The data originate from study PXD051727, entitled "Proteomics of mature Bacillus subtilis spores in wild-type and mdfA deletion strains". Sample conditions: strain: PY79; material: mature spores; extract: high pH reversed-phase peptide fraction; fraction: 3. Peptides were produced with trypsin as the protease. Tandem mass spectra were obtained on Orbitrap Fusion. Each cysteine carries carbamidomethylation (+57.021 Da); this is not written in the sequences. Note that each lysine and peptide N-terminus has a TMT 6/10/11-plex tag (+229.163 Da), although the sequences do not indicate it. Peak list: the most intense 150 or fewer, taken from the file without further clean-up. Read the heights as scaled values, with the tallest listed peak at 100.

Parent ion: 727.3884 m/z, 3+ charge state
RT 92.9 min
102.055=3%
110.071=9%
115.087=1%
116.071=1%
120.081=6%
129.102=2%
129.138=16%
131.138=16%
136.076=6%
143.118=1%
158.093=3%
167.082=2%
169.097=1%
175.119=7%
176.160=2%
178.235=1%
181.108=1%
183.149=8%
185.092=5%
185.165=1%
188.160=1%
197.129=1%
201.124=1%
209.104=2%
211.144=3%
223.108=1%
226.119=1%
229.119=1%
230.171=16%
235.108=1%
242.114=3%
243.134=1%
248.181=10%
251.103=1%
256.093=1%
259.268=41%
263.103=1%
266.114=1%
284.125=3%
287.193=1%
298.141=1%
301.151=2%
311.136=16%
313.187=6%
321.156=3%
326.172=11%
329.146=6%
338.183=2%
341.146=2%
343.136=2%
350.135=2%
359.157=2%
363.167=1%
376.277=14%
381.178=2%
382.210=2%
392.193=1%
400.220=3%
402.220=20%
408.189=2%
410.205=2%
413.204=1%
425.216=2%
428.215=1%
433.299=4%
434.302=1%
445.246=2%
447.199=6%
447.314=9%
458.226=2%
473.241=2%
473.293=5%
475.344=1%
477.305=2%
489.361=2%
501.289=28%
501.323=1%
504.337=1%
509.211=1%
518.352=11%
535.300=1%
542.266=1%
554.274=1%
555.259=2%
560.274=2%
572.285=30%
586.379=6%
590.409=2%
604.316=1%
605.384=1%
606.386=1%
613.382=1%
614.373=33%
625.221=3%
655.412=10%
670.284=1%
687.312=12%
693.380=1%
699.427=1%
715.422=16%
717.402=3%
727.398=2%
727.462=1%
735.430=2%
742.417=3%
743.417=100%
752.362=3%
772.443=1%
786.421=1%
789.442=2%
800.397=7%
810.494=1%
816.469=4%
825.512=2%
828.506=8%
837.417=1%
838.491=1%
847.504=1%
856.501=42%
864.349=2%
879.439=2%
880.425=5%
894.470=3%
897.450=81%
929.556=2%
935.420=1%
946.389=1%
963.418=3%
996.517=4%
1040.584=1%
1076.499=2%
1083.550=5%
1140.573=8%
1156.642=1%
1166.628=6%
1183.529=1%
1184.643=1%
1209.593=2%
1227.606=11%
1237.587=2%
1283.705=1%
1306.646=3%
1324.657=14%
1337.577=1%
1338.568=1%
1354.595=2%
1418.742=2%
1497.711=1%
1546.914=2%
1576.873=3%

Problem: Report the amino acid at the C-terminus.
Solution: Arginine (R).

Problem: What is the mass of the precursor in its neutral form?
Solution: 2179.143 Da, from (m/z − 1.00728) × 3.

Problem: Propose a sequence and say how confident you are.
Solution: GDVIELPSGSVPIDFSYR (confidence 99%)

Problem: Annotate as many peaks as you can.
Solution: 743.417 is b5, 897.450 is y7, 856.501 is b6, 614.373 is b4, 572.285 is y4, 501.289 is b3, 402.220 is b2, 129.138 is reporter, 230.171 is whole tag, 131.138 is reporter, 715.422 is a5, 1324.657 is y12, 687.312 is y5, 1227.606 is y11, 326.172 is PID internal, 183.149 is LP-CO internal, 828.506 is a6, 1140.573 is y10, 175.119 is y1, 800.397 is y6, 136.076 is immonium Y, 1166.628 is b10-H2O, 120.081 is immonium F, 586.379 is a4, 329.146 is PSGS internal, 880.425 is y7-NH3, 473.293 is a3, 185.092 is PS internal, 1083.550 is y9, 996.517 is y8, 1306.646 is y12-H2O, 102.055 is immonium E, 242.114 is PSG internal, 321.156 is y2-NH3, 158.093 is y1-NH3, 211.144 is LP internal, 879.439 is y7-H2O, 425.216 is y3, 167.082 is PS-H2O internal, 338.183 is y2, 1209.593 is y11-H2O, 560.274 is PIDFS internal, 555.259 is y4-NH3, 350.135 is DFS internal, 473.241 is PIDF internal, 408.189 is y3-NH3, 670.284 is y5-NH3, 235.108 is FS internal, 243.134 is IE internal, 392.193 is y6-NH3²⁺, 1184.643 is b10, 197.129 is VP internal, 229.119 is ID internal, 554.274 is y4-H2O, 1283.705 is b11, 223.108 is SY-CO internal, 201.124 is ID-CO internal, 287.193 is b1, 263.103 is DF internal, 428.215 is PSGSV internal, 1040.584 is b8, 251.103 is SY internal, 838.491 is b6-H2O, 1156.642 is a10
Further peaks fit a co-eluting peptide: EASSLVLVDDNFATIK/3 at m/z 727.41, with 376.277 is y1, 489.361 is y2, 590.409 is y3, 604.316 is b4, 717.402 is b5, 816.469 is b6, 929.556 is b7